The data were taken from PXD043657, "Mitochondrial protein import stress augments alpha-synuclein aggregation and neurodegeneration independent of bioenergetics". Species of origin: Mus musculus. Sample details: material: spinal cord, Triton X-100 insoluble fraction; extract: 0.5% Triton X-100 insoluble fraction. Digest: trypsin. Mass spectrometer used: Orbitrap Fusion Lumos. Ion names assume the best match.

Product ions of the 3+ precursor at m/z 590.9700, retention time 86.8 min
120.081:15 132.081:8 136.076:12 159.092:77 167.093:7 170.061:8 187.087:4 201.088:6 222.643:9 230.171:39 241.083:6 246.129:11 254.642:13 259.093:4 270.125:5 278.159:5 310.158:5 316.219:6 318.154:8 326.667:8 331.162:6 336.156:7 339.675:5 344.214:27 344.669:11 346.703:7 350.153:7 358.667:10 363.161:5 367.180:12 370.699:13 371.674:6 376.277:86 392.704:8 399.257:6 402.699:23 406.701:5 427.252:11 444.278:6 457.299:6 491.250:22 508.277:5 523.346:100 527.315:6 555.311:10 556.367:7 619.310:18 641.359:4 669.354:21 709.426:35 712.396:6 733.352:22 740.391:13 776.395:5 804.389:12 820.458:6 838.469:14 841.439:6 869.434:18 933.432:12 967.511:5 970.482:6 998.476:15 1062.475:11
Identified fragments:
y(1) 376.277
y(2) 523.346
y(3) 709.426
y(4) 838.469
y(5) 967.511
b(1) 344.214
b(2) 491.250
b(3) 619.310
b(4) 733.352
b(5) 804.389
b(6) 933.432
b(7) 1062.475
y(3)-NH3 2+ 346.703
y(4)-H2O 820.458
b(2)-CH4SO 427.252
b(3)-CH4SO 555.311
b(4)-CH4SO 669.354
b(5)-CH4SO 740.391
b(6)-CH4SO 869.434
b(7)-CH4SO 998.476
a(1) 316.219
a(5) 776.395
internal AE 201.088
internal EE-H2O 241.083
internal EE 259.093
imm. F 120.081
imm. W 159.092
tag ion 230.171
Ranking:
#1 [+229.1629]-NM[+15.9949]QNAEEWFK[+229.1629]	99%
Mods: a TMT 6/10/11-plex tag on the N-terminus, oxidation on M2 and a TMT 6/10/11-plex tag on K10
Molecular formula: C73[13C]8H121N17[15N]2O23S
Precursor error: +3.9 ppm
Share of listed intensity explained: 69%
Protein match: Neurofilament light polypeptide (Nefl, P08551)
Species: Mus musculus
Neutral mass: 1769.888 Da